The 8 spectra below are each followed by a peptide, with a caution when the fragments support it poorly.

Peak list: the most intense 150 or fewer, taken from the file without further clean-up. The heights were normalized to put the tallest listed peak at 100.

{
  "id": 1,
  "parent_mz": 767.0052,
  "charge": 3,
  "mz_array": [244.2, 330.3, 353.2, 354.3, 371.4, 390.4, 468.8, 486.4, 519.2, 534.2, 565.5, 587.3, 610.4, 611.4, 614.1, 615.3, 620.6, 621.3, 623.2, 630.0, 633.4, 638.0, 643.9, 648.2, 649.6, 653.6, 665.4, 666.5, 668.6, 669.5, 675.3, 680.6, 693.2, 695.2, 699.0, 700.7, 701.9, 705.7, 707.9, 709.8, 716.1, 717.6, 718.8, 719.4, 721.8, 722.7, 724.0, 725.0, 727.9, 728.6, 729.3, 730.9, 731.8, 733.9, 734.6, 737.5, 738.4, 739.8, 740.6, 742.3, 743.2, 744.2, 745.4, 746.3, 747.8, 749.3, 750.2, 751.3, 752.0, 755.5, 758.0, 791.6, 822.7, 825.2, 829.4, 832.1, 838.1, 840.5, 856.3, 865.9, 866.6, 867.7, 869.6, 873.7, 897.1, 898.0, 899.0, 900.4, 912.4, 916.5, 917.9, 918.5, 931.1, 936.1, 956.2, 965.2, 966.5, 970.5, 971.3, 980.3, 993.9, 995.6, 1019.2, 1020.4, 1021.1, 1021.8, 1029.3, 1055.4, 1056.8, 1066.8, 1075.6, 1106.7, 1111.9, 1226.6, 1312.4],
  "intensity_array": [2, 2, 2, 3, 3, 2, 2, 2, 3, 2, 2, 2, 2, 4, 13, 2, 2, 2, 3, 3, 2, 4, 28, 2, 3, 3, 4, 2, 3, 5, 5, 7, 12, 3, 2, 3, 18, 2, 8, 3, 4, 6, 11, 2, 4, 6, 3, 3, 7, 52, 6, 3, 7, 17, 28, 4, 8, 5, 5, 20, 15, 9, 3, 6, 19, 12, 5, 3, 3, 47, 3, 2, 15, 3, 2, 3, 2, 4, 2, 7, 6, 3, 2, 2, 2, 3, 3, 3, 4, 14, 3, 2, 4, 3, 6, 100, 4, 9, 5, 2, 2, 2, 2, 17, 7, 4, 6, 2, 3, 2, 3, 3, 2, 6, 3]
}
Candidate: QNQPTSC[Carbamidomethyl]VSAPASSETSRS[Phospho]PK [40%]; or QNQPTSC[Carbamidomethyl]VSAPASS[Phospho]ETSRSPK [30%]; or QNQPTSC[Carbamidomethyl]VSAPASSETS[Phospho]RSPK [20%]; or QNQPTSC[Carbamidomethyl]VSAPAS[Phospho]SETSRSPK [5%]
Positional isomers that this scan does not fully resolve.
Protein: E3 SUMO-protein ligase RanBP2 (Ranbp2, Q9ERU9)
Residues: 1587-1607
Precursor neutral mass: 2297.994 Da
Fragment matches, assuming the first:
965.2	y18++
755.5	y6+
734.6	prec-H3PO4+++
643.9	y18+++ or y13-H3PO4++
742.3	y14++
822.7	y15++
916.5	y17++
614.1	y11++
693.2	y13++ or y14-H3PO4++
1226.6	y11+
244.2	y2+

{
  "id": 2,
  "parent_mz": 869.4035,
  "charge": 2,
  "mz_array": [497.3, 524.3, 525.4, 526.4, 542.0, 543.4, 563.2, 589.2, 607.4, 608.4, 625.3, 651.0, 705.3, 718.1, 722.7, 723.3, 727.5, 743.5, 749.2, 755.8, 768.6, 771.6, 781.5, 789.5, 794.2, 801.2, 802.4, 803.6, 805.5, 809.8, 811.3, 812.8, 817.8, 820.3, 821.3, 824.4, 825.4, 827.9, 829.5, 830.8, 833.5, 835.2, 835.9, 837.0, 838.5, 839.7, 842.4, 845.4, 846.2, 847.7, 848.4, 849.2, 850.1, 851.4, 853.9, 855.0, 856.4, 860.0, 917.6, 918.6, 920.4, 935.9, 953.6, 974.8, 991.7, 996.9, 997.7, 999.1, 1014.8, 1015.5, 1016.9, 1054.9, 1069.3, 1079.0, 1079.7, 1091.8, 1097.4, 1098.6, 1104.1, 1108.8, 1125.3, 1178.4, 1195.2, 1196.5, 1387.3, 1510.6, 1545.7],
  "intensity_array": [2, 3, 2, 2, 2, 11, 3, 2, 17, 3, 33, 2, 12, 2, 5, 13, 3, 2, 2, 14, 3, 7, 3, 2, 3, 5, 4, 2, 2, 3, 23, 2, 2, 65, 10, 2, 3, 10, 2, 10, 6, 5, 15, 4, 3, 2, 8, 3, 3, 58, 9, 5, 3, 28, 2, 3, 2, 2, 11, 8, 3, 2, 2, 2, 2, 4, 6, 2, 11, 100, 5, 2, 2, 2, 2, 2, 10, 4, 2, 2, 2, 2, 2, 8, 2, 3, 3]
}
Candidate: VQGTGVT[Phospho]PPPT[Phospho]PLGTR [85%]; or VQGT[Phospho]GVTPPPT[Phospho]PLGTR [10%]
Positional isomers that this scan does not fully resolve.
Theoretical neutral mass: 1736.7900 Da
Protein: Pyridoxal-dependent decarboxylase domain-containing protein 1 (Pdxdc1, Q99K01)
Residues: 681-696
Precursor neutral mass: 1736.792 Da
Fragment matches, assuming the first:
1015.5	y9+
625.3	b7-H3PO4+
755.8	y14++
723.3	b7+
705.3	b7-H2O+
917.6	y9-H3PO4+ or b9+
543.4	y5+
1097.4	b11-H3PO4+
1196.5	y10+
524.3	b6-H2O+
1545.7	b15-H2O+
1510.6	y14+

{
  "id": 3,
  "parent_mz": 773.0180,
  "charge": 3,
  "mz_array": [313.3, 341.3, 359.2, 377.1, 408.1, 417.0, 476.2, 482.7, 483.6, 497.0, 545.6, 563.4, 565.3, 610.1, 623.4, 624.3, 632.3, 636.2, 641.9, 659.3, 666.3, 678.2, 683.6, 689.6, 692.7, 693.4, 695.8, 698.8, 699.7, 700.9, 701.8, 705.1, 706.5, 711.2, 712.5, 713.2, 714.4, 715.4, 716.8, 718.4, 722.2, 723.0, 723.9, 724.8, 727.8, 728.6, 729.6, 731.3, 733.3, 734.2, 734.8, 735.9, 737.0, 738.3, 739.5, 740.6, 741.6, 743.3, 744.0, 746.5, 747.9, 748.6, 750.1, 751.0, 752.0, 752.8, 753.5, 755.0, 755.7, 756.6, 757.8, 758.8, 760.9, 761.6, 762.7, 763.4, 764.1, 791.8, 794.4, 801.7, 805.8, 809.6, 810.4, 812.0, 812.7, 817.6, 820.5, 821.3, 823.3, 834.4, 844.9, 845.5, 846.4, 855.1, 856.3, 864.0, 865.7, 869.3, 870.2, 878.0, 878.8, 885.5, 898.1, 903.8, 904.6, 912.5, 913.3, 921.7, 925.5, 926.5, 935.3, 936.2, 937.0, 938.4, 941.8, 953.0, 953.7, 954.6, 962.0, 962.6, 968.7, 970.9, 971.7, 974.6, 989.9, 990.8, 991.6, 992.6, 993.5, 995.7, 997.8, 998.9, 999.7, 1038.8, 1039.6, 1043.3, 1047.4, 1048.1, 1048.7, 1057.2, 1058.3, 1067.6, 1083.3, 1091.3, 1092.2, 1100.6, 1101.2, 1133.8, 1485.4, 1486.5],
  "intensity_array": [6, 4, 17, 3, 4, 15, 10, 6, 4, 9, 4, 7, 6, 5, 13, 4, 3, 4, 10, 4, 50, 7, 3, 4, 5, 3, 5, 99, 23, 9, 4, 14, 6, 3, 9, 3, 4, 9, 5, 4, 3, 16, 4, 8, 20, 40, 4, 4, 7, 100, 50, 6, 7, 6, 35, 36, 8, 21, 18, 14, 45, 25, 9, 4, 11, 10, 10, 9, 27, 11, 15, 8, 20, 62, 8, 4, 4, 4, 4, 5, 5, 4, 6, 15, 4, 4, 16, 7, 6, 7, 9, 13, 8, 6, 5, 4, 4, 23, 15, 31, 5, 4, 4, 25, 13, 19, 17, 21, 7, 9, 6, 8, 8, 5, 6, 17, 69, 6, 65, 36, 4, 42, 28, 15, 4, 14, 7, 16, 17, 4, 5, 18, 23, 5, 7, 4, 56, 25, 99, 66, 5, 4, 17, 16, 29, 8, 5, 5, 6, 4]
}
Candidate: QRDLY[Phospho]RPLSSDDLDSVGDSV [50%]; or QRDLYRPLSS[Phospho]DDLDSVGDSV [30%]; or QRDLYRPLSSDDLDS[Phospho]VGDSV [10%]; or QRDLYRPLS[Phospho]SDDLDSVGDSV [10%]
Positional isomers that this scan does not fully resolve.
Protein: Isoform 2 of Serine/threonine-protein kinase DCLK1 (Dclk1, Q9JLM8-2)
Residues: 344-363
Precursor neutral mass: 2316.032 Da
Fragment matches, assuming the first:
734.2	b19+++
1057.2	b18++
962.0	b16-H2O++
970.9	b16++
878.0	b14++
1048.1	b18-H2O++
999.7	b17++
921.7	b15++
912.5	b6+
359.2	y4-H2O+
820.5	b13++
476.2	y5+
755.0	b12-H2O++
1100.6	b19++
678.2	y7+
563.4	y6+
738.3	b5-H2O+
377.1	y4+

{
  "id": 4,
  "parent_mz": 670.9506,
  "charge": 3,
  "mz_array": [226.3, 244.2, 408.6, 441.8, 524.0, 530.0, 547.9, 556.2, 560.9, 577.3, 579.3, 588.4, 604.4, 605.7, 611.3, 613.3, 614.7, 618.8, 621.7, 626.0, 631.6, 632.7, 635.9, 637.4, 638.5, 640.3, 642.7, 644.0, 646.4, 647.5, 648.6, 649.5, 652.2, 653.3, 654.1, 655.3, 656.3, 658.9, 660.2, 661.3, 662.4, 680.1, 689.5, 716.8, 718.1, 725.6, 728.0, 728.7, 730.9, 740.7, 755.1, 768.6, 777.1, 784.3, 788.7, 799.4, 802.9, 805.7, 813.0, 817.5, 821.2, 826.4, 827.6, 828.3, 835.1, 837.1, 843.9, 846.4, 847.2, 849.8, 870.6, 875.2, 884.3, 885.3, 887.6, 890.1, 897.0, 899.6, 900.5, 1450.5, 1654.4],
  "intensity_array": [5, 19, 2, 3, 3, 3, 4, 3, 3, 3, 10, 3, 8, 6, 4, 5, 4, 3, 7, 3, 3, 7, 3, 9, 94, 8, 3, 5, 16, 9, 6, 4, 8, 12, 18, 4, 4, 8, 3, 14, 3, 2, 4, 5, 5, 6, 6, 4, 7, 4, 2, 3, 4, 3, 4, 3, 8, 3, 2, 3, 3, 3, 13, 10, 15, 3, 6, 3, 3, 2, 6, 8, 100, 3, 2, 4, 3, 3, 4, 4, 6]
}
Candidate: IVETINS[Phospho]DS[Phospho]DSEFGIPK [60%]; or IVETINS[Phospho]DSDS[Phospho]EFGIPK [20%]; or IVETINSDS[Phospho]DS[Phospho]EFGIPK [5%]
Positional isomers that this scan does not fully resolve.
Protein: DNA topoisomerase 2-beta (Top2b, Q64511)
Residues: 1503-1519
Precursor neutral mass: 2009.830 Da
Fragment matches, assuming the first:
884.3	b15++
638.5	prec-H3PO4+++
244.2	y2+
835.1	y14++ or b15-H3PO4++
661.3	b11++
827.6	b14++
653.3	b6-NH3+
1450.5	b12+
799.4	b13++
556.2	b5+

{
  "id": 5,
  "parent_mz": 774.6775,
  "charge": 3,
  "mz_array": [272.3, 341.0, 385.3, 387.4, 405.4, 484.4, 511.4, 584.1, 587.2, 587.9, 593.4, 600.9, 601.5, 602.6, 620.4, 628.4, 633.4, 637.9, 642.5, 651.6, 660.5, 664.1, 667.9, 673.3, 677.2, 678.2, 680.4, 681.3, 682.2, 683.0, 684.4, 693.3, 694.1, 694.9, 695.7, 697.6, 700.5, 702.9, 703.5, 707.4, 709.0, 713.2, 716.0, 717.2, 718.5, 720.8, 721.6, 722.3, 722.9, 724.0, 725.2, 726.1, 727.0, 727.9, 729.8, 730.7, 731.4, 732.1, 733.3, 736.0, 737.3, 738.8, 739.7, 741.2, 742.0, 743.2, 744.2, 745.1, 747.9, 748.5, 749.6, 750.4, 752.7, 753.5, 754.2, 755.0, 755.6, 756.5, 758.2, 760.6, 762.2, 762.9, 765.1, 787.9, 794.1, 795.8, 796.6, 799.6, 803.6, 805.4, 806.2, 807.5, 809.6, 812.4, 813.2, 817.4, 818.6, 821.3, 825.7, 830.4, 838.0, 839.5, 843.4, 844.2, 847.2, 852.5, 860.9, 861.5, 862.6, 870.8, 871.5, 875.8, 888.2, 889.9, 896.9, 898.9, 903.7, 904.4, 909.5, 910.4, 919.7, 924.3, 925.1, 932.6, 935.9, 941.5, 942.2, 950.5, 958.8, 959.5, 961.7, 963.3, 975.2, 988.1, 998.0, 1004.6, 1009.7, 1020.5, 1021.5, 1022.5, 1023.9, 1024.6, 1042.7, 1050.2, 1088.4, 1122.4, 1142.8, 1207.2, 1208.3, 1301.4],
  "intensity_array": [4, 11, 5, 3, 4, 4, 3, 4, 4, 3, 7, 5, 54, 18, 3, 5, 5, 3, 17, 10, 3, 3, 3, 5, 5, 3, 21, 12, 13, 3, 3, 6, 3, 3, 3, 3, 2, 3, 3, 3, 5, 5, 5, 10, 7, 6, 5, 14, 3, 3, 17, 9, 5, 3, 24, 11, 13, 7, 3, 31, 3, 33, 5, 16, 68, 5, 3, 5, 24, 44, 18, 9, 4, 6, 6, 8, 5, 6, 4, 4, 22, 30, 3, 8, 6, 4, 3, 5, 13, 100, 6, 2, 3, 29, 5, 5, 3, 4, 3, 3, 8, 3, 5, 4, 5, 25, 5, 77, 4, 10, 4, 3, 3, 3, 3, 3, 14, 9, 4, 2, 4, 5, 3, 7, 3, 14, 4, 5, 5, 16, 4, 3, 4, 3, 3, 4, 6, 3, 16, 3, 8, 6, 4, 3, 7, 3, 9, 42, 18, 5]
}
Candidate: GSC[Carbamidomethyl]GLSRVDS[Phospho]TTC[Carbamidomethyl]LFPVEEK [80%]; or GSC[Carbamidomethyl]GLSRVDST[Phospho]TC[Carbamidomethyl]LFPVEEK [10%]
Positional isomers that this scan does not fully resolve.
Protein: Glutamine--fructose-6-phosphate aminotransferase [isomerizing] 1 (Gfpt1, P47856)
Residues: 250-269
Precursor neutral mass: 2321.011 Da
Fragment matches, assuming the first:
861.5	y7+
742.0	prec-H3PO4+++
601.5	y5+
748.5	y6+
738.8	b14-H3PO4++
812.4	b15-H3PO4++
852.5	b15-H2O++
749.6	y6+ isotope
642.5	b12-H2O++
1021.5	y8+
959.5	b17++
722.3	b13-H2O++
731.4	b13++ or y6-NH3+
651.6	b12++
787.9	b14++
1023.9	b18++
718.5	b7+
817.4	b8+
975.2	b18-H3PO4++
862.6	y7+ isotope
818.6	b8+ isotope
1022.5	y8+ isotope

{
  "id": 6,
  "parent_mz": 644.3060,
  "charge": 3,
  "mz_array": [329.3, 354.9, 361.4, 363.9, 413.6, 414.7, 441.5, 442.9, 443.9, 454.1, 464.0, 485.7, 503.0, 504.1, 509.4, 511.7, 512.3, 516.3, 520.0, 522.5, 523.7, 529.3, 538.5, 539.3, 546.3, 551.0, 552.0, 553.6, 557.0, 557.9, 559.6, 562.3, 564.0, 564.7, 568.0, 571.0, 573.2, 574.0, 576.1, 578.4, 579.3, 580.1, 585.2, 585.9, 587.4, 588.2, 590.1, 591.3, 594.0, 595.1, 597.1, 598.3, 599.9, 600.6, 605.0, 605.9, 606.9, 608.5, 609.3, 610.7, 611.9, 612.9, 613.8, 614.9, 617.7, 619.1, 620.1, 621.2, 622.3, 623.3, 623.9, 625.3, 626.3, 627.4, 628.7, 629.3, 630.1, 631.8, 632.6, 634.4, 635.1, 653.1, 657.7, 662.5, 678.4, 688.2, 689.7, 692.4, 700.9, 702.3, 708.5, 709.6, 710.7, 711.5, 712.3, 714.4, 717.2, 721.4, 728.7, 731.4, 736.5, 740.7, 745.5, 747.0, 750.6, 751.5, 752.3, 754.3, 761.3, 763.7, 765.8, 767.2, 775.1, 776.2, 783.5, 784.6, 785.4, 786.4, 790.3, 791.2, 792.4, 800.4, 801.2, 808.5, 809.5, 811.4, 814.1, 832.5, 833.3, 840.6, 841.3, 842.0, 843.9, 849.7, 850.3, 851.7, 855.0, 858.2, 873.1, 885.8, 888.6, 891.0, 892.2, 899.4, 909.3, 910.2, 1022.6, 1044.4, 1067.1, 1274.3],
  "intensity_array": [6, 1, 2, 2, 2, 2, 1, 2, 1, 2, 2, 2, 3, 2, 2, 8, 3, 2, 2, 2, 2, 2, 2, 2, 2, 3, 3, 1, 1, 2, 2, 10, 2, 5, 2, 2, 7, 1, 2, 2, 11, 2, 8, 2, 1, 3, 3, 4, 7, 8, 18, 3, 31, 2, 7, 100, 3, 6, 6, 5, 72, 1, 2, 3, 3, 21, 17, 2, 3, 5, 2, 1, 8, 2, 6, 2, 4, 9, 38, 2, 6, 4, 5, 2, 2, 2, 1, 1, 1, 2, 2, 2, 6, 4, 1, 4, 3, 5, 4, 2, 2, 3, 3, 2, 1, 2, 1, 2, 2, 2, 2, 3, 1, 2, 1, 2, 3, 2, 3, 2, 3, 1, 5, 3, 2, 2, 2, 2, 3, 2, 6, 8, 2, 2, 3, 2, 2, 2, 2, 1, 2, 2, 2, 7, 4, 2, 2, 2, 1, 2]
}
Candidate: SKQS[Phospho]PISTPTS[Phospho]PGSLRK [75%]; or S[Phospho]KQSPISTPTS[Phospho]PGSLRK [10%]; or something unlisted [15%]
Positional isomers that this scan does not fully resolve.
Protein: Neuronal migration protein doublecortin (Dcx, O88809)
Residues: 329-345
Precursor neutral mass: 1929.896 Da
Fragment matches, assuming the first:
605.9	y11++
611.9	prec-H3PO4+++
597.1	y11-H2O++
562.3	y10++
721.4	b6+
623.3	b6-H3PO4+
909.3	b8+
808.5	b7+
1022.6	y9+
843.9	b16-H3PO4++
910.2	b8+ isotope
809.5	b7+ isotope

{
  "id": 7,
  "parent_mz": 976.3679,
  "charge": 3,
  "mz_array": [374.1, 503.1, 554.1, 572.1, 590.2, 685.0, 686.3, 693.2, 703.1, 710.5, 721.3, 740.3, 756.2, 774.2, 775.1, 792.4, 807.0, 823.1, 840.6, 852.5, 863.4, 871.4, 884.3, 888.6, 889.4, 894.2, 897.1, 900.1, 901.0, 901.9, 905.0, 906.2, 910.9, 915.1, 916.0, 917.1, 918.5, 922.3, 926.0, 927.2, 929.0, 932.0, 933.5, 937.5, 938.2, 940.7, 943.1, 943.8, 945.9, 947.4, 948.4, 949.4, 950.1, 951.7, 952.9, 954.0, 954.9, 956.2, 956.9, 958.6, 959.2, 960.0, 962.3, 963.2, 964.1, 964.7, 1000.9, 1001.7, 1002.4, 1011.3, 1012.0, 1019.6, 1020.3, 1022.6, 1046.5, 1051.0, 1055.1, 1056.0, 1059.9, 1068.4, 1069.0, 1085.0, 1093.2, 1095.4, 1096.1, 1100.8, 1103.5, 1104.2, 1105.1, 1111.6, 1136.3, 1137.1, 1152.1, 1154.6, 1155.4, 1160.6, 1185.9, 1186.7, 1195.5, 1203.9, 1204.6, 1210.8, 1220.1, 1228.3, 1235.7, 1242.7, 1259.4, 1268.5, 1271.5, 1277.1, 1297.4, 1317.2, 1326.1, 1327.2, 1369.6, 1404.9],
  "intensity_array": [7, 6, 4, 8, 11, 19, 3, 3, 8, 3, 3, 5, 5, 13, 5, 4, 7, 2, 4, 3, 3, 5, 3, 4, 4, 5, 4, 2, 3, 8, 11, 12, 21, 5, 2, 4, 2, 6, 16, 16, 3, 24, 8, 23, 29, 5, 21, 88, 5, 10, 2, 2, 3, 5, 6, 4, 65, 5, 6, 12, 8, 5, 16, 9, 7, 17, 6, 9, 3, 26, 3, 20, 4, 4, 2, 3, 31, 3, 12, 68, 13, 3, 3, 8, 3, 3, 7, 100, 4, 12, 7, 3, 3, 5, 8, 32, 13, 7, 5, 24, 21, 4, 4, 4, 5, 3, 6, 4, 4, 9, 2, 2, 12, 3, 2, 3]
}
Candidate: EM[Oxidation]DESLANLS[Phospho]EDEYYS[Phospho]EEERNAK [60%]; or EM[Oxidation]DESLANLS[Phospho]EDEY[Phospho]YSEEERNAK [25%]; or EM[Oxidation]DESLANLS[Phospho]EDEYY[Phospho]SEEERNAK [10%]
Positional isomers that this scan does not fully resolve.
Protein: Lysine-specific histone demethylase 1A (Kdm1a, Q6ZQ88)
Residues: 123-145
Precursor neutral mass: 2926.082 Da
Fragment matches, assuming the first:
1104.2	y17++
943.8	prec-H3PO4+++
1068.4	y16++
954.9	y14++
1160.6	y18++
1055.1	y17-H3PO4++
1011.3	y15++
1203.9	y19++
1019.6	b9+ or y16-H3PO4++
685.0	y10++
962.3	y15-H3PO4++
774.2	y18+++ or b7-H2O+
1111.6	y18-H3PO4++
1326.1	y21++
906.2	b8+
590.2	b5-H2O+
1277.1	y21-H3PO4++
933.5	y22+++
792.4	b7+
721.3	b6+

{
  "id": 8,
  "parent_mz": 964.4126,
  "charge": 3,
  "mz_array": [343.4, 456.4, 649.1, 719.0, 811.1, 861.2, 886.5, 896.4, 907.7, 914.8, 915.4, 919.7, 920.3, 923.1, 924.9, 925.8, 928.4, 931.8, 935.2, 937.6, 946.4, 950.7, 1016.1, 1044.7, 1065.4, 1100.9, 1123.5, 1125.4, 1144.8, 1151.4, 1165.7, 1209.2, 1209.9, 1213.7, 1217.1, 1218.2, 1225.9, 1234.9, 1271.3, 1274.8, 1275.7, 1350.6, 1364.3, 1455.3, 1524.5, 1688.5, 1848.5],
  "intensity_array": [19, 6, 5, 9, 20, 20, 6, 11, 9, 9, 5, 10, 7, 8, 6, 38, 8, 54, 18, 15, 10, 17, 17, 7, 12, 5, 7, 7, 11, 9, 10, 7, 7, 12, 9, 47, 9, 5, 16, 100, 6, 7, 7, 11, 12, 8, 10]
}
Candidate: [Acetyl]-MDSDASLVS[Phospho]SRPSS[Phospho]PEPDDLFLPAR [35%]; or [Acetyl]-MDSDASLVSS[Phospho]RPSS[Phospho]PEPDDLFLPAR [30%]; or [Acetyl]-MDSDASLVSSRPS[Phospho]S[Phospho]PEPDDLFLPAR [15%]; or [Acetyl]-MDSDASLVS[Phospho]SRPS[Phospho]SPEPDDLFLPAR [5%]
Positional isomers that this scan does not fully resolve.
Protein: Oligodendrocyte transcription factor 2 (Olig2, Q9EQW6)
Residues: 1-25
Precursor neutral mass: 2890.216 Da
Fragment matches, assuming the first:
1274.8	b22++ or b23-H3PO4++
931.8	prec-H3PO4+++
1218.2	b21++
861.2	b8+
811.1	y14++ or b15-H3PO4++
1016.1	y17++
1271.3	b11+
1065.4	y18++
1524.5	b14-H3PO4+
1455.3	b13+
1144.8	b20++
1165.7	y20++
946.4	y8+
1848.5	b16+
1225.9	b22-H3PO4++
719.0	y12++ or b13-H2O++
928.4	y8-H2O+
649.1	b6+

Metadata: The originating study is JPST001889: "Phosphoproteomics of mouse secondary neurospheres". In terms of species, the sample is from Mus musculus. The study asks whether chitinase-like protein 3 (CHIL3), secreted by endothelial colony-forming cells, acts as a niche factor for neural stem cells. Mouse secondary neurospheres were cultured with recombinant CHIL3 or with control medium plus FGF-2 and EGF for 3 or 7 days, and their phosphoproteomes were compared by label-free nanoLC-MS/MS. Proteolytic enzyme: trypsin. Instrument used: LTQ Orbitrap. Fragments were measured at unit resolution, so match them within 0.5 m/z.